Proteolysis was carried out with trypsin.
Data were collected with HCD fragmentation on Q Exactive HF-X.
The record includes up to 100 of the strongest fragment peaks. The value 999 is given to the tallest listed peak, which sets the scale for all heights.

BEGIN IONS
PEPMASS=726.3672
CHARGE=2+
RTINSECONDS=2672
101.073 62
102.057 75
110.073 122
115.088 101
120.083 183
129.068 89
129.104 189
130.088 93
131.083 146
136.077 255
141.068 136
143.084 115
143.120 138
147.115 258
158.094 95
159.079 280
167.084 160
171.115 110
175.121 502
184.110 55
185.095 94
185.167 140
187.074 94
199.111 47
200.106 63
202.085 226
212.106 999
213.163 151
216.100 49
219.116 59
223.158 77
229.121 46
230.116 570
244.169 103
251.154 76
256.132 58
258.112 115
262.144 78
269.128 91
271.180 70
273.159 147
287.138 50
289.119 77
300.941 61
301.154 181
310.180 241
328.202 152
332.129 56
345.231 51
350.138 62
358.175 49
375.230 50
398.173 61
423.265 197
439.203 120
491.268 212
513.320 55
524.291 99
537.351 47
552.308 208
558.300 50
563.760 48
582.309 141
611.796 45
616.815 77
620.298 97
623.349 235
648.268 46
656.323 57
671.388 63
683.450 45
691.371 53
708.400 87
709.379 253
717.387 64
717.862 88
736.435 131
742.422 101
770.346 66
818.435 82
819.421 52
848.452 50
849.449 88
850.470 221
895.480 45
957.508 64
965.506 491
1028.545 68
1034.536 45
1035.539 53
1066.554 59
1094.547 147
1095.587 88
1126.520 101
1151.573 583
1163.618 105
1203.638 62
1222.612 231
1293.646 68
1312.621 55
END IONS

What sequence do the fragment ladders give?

For precursor m/z 726.3672 and charge 2+: neutral mass 1450.720 Da.

The y ladder begins at 19.018 (water plus a proton) and is read from the C-terminus:
y1 147.115: +128.097 = K
y2 310.180: +163.065 = Y
y3 423.265: +113.085 = L/I
y4 552.308: +129.043 = E
y5 623.349: +71.041 = A
y6 736.435: +113.086 = L/I
y7 850.470: +114.035 = N
y8 965.506: +115.036 = D
y9 1094.547: +129.041 = E
y10 1151.573: +57.026 = G
y11 1222.612: +71.039 = A
y12 1293.646: +71.034 = A
From the final y ion to the whole peptide (MH+): 158.08 = possibly A + S, or G + T

b series, read from the N-terminus, beginning at a proton (1.007):
b2 159.079: +158.072 = possibly A + S, or G + T
b3 230.116: +71.037 = A
b4 301.154: +71.038 = A
b5 358.175: +57.021 = G

What the steps support is [158.072 Da]AAGEDNLAELYK; they leave the rest open. Leu and Ile weigh the same, so both are written L.

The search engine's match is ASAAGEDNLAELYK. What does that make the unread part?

- AS: calculated 158.069, observed 158.072
Calculated mass 1450.694 Da; observed 1450.720 Da.

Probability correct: 99%
Fragment matches: 101.073 (int AG-CO), 102.057 (immonium E), 115.088 (int AA-CO), 129.068 (int AG), 129.104 (y1-H2O), 130.088 (y1-NH3), 131.083 (a2), 136.077 (immonium Y), 141.068 (b2-H2O), 143.084 (int AA), 147.115 (y1), 159.079 (b2), 187.074 (int GE), 200.106 (int AAG), 212.106 (b3-H2O), 230.116 (b3), 258.112 (int AGE), 273.159 (a4), 287.138 (int SAAG), 301.154 (b4), 310.180 (y2), 358.175 (b5), 423.265 (y3), 552.308 (y4), 623.349 (y5), 736.435 (y6), 850.470 (y7), 965.506 (y8), 1094.547 (y9), 1151.573 (y10), 1222.612 (y11), 1293.646 (y12)